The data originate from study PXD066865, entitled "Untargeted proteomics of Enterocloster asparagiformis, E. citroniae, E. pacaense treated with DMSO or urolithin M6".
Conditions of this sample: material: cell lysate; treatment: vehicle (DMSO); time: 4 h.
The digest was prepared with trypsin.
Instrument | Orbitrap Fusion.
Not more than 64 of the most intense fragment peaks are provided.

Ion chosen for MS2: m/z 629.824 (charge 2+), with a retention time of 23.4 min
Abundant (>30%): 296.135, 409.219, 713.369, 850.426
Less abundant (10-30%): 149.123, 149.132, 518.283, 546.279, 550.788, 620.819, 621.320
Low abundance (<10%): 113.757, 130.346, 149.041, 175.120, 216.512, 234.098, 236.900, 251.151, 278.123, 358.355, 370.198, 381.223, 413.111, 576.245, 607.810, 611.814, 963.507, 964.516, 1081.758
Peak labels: 175.120: y(1), 713.369: y(7), 850.426: y(8), 963.507: y(9), 550.788: y(10)^2+, 296.135: b(3), 409.219: b(4), 546.279: b(5), 278.123: b(3)-H2O, 381.223: a(4), 518.283: a(5), 620.819: precursor-H2O^2+, 251.151: HI internal, 621.320: precursor-H2O^2+ isotope
Rank 1: GTHIHPGNNVGR, probability 90%
Modifications: none; Calculated monoisotopic mass: 1257.6327 Da; Intensity explained: 76%; Cleavages seen: 5 of 11; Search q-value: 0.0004; Source protein: Large ribosomal subunit protein bL27 (rpmA, A0ABV1DGA7); Location: 50-61; Taxon: Enterocloster hominis; Order not fixed by the main ion series: G1-T2, P6-G11